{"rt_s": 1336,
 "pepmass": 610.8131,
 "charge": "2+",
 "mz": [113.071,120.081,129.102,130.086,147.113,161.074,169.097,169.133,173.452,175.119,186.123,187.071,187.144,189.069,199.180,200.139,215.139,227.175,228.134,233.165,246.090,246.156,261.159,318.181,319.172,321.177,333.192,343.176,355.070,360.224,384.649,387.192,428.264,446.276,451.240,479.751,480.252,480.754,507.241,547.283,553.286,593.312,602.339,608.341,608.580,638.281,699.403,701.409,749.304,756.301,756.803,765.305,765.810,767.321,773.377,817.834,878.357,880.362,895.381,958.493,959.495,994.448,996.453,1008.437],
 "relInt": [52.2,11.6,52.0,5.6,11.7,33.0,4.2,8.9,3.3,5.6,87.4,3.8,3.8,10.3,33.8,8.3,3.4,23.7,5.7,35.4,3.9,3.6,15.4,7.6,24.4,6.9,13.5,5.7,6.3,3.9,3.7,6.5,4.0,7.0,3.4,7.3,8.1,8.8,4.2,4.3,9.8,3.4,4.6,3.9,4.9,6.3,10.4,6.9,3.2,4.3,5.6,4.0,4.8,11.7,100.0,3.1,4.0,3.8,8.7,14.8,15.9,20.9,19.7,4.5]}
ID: IIVQEMGESSK, 99%
Formula: C51H89N13O19S | Calculated monoisotopic mass: 1219.6118 Da | Cleavages seen: 7 of 10 | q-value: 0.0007 | Order not shown by the fragments: G7-E8
Explained peaks:
147.113 y1
321.177 y3
507.241 y5
638.281 y6
767.321 y7
895.381 y8
994.448 y9
227.175 b2
129.102 y1-H2O
130.086 y1-NH3
878.357 y8-NH3
199.180 a2
Probable second peptide in the scan: LFGKPEIDGSR/2 at m/z 609.83, with y1 175.119, b2 261.159, b3 318.181, y3 319.172, b4 446.276, y5 547.283, y7 773.377, y9 958.493

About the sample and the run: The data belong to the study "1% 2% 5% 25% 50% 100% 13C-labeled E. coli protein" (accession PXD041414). Sample origin: Escherichia coli. Experimental condition: material: cells; medium: M9 minimal medium with glucose; extract: TCA-acetone protein extract, FASP tryptic digest; treatment: 13C-glucose labelling; dose: 5% 13C atom abundance. Digestion enzyme: trypsin. Spectra were recorded on Orbitrap Fusion using HCD fragmentation.